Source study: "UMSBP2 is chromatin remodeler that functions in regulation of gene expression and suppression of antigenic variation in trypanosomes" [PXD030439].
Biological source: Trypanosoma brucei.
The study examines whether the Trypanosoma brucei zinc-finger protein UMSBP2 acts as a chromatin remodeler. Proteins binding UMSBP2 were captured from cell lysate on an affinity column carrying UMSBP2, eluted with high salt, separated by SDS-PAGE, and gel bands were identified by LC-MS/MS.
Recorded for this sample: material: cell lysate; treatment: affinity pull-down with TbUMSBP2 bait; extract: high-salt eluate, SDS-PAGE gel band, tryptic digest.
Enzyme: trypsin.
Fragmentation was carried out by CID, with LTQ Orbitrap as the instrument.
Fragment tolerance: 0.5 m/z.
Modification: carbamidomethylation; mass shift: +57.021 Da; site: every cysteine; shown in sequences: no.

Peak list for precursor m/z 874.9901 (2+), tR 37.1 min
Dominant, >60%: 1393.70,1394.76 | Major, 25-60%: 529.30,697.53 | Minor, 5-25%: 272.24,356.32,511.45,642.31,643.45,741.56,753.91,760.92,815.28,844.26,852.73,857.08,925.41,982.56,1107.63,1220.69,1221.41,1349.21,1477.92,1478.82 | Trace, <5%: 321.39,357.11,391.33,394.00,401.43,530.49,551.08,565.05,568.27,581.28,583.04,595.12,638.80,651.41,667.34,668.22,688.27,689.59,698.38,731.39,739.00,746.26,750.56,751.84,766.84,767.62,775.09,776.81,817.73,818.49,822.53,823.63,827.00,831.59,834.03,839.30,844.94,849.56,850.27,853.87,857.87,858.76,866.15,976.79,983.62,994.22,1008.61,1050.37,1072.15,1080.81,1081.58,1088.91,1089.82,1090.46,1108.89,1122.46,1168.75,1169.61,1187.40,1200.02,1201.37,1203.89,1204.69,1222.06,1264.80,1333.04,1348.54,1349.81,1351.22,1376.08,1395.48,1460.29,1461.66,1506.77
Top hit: NQIPQSVLQVLQEPR
Reliability: almost certain
Modified residues: none; Molecular formula: C76H129N23O24; Theoretical neutral mass: 1747.9581 Da; Precursor mass error: +4.3 ppm; Share of listed intensity explained: 62%; Bonds covered: 8 of 14; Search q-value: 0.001; Neutral mass: 1747.966 Da
Interpreted peaks:
m/z 272.24: y2 +PR
m/z 529.30: y4 +QE
m/z 642.31: y5 +L
m/z 741.56: y6 +V
m/z 982.56: y8 +LQ
m/z 1168.75: y10 +SV
m/z 1393.70: y12 +PQ
m/z 697.53: y12^2
m/z 1506.77: y13 +I
m/z 753.91: y13^2
m/z 356.32: b3 +NQI
m/z 581.28: b5 +PQ
m/z 767.62: b7 +SV
m/z 1107.63: b10 +LQV
m/z 1220.69: b11 +L
m/z 1477.92: b13 +QE
m/z 530.49: y4 isotope
m/z 643.45: y5 isotope
m/z 983.62: y8 isotope
m/z 1394.76: y12 isotope
m/z 1478.82: b13 isotope